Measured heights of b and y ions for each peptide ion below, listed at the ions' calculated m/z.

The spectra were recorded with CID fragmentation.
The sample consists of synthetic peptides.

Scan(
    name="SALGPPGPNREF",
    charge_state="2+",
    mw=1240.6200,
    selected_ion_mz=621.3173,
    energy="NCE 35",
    ms2=[(272.160, 30, "b3"), (329.182, 40, "b4"), (408.704, 60, "y7^2"), (426.235, 20, "b5"), (451.230, 40, "y3"), (457.230, 999, "y8^2"), (474.257, 50, "b10^2"), (485.741, 350, "y9^2"), (523.287, 20, "b6"), (538.778, 260, "b11^2"), (542.283, 400, "y10^2"), (577.801, 20, "y11^2"), (580.309, 30, "b7"), (662.326, 70, "y5"), (719.347, 40, "y6"), (791.405, 20, "b9"), (816.400, 160, "y7"), (913.453, 190, "y8"), (947.506, 50, "b10"), (970.474, 170, "y9"), (1076.548, 10, "b11"), (1083.558, 20, "y10")]
)

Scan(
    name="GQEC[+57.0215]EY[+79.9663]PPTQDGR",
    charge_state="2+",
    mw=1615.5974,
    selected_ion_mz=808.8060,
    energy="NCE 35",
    ms2=[(232.140, 10, "y2"), (347.167, 30, "y3"), (475.161, 40, "b4"), (576.274, 10, "y5"), (604.203, 30, "b5"), (651.745, 70, "y10^2"), (673.326, 30, "y6"), (716.266, 80, "y11^2"), (770.379, 999, "y7"), (780.295, 20, "y12^2"), (847.233, 350, "b6"), (944.286, 20, "b7"), (1013.409, 130, "y8"), (1142.451, 40, "y9"), (1270.445, 40, "b10"), (1302.482, 40, "y10"), (1385.472, 30, "b11")]
)

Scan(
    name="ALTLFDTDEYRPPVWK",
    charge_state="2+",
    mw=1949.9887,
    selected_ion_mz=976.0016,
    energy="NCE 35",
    ms2=[(286.176, 30, "b3"), (333.192, 90, "y2"), (399.260, 20, "b4"), (432.261, 10, "y3"), (529.313, 60, "y4"), (546.329, 40, "b5"), (626.366, 739, "y5"), (645.828, 80, "y10^2"), (661.356, 60, "b6"), (663.322, 10, "b11^2"), (703.341, 60, "y11^2"), (711.849, 10, "b12^2"), (760.375, 30, "b13^2"), (762.403, 40, "b7"), (776.875, 160, "y12^2"), (782.467, 300, "y6"), (809.909, 20, "b14^2"), (833.417, 170, "y13^2"), (877.430, 70, "b8"), (883.941, 330, "y14^2"), (902.949, 110, "b15^2"), (940.483, 40, "y15^2"), (945.531, 350, "y7"), (1006.473, 30, "b9"), (1074.573, 360, "y8"), (1169.536, 40, "b10"), (1189.600, 180, "y9"), (1290.648, 400, "y10"), (1325.637, 999, "b11"), (1405.675, 300, "y11"), (1422.690, 20, "b12"), (1552.743, 200, "y12"), (1618.811, 200, "b14"), (1665.827, 20, "y13"), (1766.875, 20, "y14"), (1804.891, 60, "b15")]
)

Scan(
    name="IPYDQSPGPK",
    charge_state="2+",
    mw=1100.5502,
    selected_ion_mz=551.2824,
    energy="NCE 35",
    ms2=[(211.144, 20, "b2"), (398.240, 20, "y4"), (446.214, 40, "y8^2"), (485.272, 50, "y5"), (489.234, 30, "b4"), (494.740, 999, "y9^2"), (613.330, 40, "y6"), (617.293, 10, "b5"), (728.357, 70, "y7"), (891.421, 140, "y8"), (988.473, 40, "y9")]
)

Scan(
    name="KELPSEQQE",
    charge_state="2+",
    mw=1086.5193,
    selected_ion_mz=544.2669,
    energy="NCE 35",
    ms2=[(258.145, 90, "b2"), (276.119, 60, "y2"), (371.229, 989, "b3"), (404.178, 70, "y3"), (406.711, 20, "b7^2"), (468.282, 50, "b4"), (470.740, 90, "b8^2"), (533.220, 20, "y4"), (555.314, 40, "b5"), (620.252, 40, "y5"), (684.356, 130, "b6"), (717.305, 999, "y6"), (812.415, 150, "b7"), (830.389, 60, "y7"), (940.473, 120, "b8")]
)

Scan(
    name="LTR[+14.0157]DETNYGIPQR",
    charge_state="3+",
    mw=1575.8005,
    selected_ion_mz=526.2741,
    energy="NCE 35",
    ms2=[(175.119, 20, "y1"), (200.619, 80, "y3^2"), (250.645, 10, "b4^2"), (257.161, 10, "y4^2"), (303.178, 20, "y2"), (365.690, 10, "b6^2"), (367.203, 80, "y6^2"), (385.256, 10, "b3"), (400.230, 999, "y3"), (422.712, 100, "b7^2"), (424.225, 50, "y7^2"), (474.749, 30, "y8^2"), (504.243, 310, "b8^2"), (513.314, 160, "y4"), (532.754, 70, "b9^2"), (539.270, 20, "y9^2"), (570.336, 460, "y5"), (589.296, 390, "b10^2"), (629.325, 20, "b5"), (637.822, 20, "b11^2"), (681.842, 20, "y11^2"), (701.852, 30, "b12^2"), (730.373, 30, "b6"), (732.365, 20, "y12^2"), (733.399, 90, "y6"), (844.416, 60, "b7"), (1064.501, 70, "b9"), (1177.585, 30, "b10")]
)

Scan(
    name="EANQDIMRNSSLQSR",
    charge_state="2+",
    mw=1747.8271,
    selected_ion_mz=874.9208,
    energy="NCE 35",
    ms2=[(262.151, 11, "y2"), (390.210, 21, "y3"), (474.254, 11, "y8^2"), (503.294, 32, "y4"), (539.775, 105, "y9^2"), (558.215, 21, "b5"), (590.326, 42, "y5"), (596.317, 999, "y10^2"), (653.830, 63, "y11^2"), (671.299, 21, "b6"), (677.358, 74, "y6"), (717.860, 32, "y12^2"), (774.881, 74, "y13^2"), (791.401, 126, "y7"), (802.340, 32, "b7"), (810.400, 463, "y14^2"), (958.441, 42, "b8"), (1072.484, 42, "b9"), (1159.516, 21, "b10"), (1191.626, 21, "y10"), (1246.548, 32, "b11"), (1359.632, 53, "b12"), (1487.691, 32, "b13"), (1574.723, 53, "b14")]
)

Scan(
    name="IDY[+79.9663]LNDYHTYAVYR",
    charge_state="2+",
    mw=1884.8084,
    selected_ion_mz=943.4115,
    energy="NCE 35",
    ms2=[(338.182, 220, "y2"), (437.251, 140, "y3"), (472.148, 400, "b3"), (508.288, 390, "y4"), (536.764, 30, "y8^2"), (557.716, 30, "b8^2"), (585.232, 140, "b4"), (651.299, 50, "y10^2"), (671.351, 470, "y5"), (689.771, 20, "b10^2"), (699.275, 140, "b5"), (707.841, 60, "y11^2"), (725.290, 30, "b11^2"), (772.399, 699, "y6"), (774.824, 30, "b12^2"), (814.302, 370, "b6"), (829.356, 959, "y12^2"), (856.356, 20, "b13^2"), (886.869, 190, "y13^2"), (909.458, 879, "y7"), (977.365, 80, "b7"), (1072.521, 999, "y8"), (1114.424, 370, "b8"), (1187.548, 430, "y9"), (1215.472, 150, "b9"), (1301.591, 509, "y10"), (1378.535, 180, "b10"), (1414.675, 170, "y11"), (1449.572, 170, "b11"), (1548.641, 400, "b12"), (1711.704, 120, "b13")]
)

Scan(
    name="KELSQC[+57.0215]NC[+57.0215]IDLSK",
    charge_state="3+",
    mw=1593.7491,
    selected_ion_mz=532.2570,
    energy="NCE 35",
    ms2=[(229.634, 24, "b4^2"), (234.145, 129, "y2"), (258.145, 35, "b2"), (288.174, 47, "y5^2"), (293.663, 59, "b5^2"), (347.229, 106, "y3"), (368.189, 165, "y6^2"), (371.229, 306, "b3"), (373.679, 188, "b6^2"), (425.210, 129, "y7^2"), (430.700, 200, "b7^2"), (458.261, 118, "b4"), (462.256, 928, "y4"), (505.226, 611, "y8^2"), (510.716, 999, "b8^2"), (567.258, 129, "b9^2"), (569.255, 141, "y9^2"), (575.340, 635, "y5"), (586.320, 235, "b5"), (612.771, 400, "y10^2"), (624.771, 129, "b10^2"), (669.313, 118, "y11^2"), (681.313, 141, "b11^2"), (724.829, 82, "b12^2"), (733.834, 24, "y12^2"), (735.371, 294, "y6"), (746.350, 82, "b6"), (849.413, 223, "y7"), (860.393, 47, "b7"), (1009.444, 47, "y8"), (1020.424, 24, "b8")]
)